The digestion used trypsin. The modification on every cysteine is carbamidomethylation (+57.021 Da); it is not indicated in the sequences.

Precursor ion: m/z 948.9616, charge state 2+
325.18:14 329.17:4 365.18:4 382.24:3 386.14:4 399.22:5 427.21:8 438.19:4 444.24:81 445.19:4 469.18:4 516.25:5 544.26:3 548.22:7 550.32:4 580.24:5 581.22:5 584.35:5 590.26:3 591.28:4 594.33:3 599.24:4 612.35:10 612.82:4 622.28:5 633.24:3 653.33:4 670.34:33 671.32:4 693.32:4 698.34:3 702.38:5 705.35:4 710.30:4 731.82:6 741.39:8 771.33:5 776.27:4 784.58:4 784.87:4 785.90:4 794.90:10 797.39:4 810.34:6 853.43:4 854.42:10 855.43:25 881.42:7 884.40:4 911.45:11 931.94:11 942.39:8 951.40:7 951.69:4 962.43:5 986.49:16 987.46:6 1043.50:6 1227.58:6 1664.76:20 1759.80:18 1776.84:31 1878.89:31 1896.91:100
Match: FLHTLENMGP[Oxidation]APEPNLT
Estimated probability: 75%
Lower-ranked matches: anything else 25%
Neutral mass: 1895.909 Da
Identified fragments:
  325.18 internal PNL
  427.21 y4-17
  438.19 internal PEPN
  444.24 y4
  584.35 a5
  594.33 b5-18
  612.35 b5
  622.28 internal P[Oxidation]APEPN
  670.34 y6
  741.39 b6
  854.42 y8
  855.43 b7
  911.45 y9
  1043.50 b9
  1227.58 b11
  1664.76 b15
  1896.91 prec